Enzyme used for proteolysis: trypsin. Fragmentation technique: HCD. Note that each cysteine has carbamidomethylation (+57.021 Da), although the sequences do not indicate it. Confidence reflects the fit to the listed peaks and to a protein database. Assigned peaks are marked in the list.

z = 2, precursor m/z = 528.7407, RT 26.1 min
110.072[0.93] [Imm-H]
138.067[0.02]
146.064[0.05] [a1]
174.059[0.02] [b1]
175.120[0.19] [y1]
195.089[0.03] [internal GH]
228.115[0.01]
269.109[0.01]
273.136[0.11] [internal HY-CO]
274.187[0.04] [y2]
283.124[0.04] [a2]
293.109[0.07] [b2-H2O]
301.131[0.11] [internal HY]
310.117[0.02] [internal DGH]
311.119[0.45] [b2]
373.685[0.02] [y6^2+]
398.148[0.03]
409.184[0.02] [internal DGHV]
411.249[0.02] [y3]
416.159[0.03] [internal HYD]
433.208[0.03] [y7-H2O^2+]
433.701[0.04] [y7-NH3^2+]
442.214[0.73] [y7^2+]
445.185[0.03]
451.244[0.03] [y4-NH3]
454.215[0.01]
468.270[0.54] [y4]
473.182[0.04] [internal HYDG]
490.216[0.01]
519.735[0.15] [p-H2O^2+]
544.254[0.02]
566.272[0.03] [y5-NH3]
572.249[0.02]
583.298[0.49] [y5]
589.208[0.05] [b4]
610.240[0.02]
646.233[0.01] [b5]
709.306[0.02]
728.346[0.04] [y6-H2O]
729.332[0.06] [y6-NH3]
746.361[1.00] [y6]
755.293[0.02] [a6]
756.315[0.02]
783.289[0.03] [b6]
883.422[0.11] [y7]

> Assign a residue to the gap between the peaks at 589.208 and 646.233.
The residue mass of glycine (G) is 57.021, which matches the gap of 57.025.

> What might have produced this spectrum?
#1 [+42.0106]-MHYDGHVR (high)

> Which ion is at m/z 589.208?
What appears at m/z 589.208 is b4, namely the first 4 residues (MHYD), charge 1+.